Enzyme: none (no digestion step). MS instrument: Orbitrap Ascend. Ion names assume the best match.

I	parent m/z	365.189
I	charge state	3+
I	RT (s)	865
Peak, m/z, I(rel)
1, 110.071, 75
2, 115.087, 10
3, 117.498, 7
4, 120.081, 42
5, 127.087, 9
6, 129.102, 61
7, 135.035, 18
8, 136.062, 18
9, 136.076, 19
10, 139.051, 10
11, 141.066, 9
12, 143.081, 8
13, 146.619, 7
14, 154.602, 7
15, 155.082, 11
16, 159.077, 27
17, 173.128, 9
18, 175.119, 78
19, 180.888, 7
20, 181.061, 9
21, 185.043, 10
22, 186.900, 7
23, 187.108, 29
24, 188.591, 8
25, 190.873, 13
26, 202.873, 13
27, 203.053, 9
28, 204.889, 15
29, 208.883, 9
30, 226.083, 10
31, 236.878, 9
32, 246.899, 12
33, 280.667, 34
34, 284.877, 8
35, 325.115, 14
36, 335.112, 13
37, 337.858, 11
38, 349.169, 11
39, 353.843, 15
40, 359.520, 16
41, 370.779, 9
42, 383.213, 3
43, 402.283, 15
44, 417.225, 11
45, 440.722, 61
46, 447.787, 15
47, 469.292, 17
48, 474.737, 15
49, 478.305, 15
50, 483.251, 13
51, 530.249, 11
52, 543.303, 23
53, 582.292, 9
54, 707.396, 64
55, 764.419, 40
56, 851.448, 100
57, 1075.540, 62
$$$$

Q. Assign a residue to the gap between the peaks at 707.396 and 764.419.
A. The difference is 57.023, which corresponds to glycine (G), residue mass 57.021.

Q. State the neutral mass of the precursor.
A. 1092.545 Da; that is (m/z − 1.00728) times 3.

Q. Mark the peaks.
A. 851.448 (y_7) | 175.119 (y_1) | 707.396 (y_5) | 120.081 (imm. F) | 764.419 (y_6) | 280.667 (y_4^2) | 543.303 (y_4-17) | 474.737 (y_8-17^2) | 483.251 (y_8^2) | 417.225 (y_7-18^2) | 226.083 (b_2-17)

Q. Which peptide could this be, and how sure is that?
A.
1. QNSGFTQRR | 99%

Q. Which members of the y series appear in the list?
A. y1, y4, y5, y6, y7 and y8.

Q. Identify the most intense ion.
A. The ion at m/z 851.448 is y_7, corresponding to the last 7 residues (SGFTQRR), charge 1+.

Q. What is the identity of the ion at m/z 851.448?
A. Identity of m/z 851.448: y_7 - the last 7 residues (SGFTQRR), charge 1+.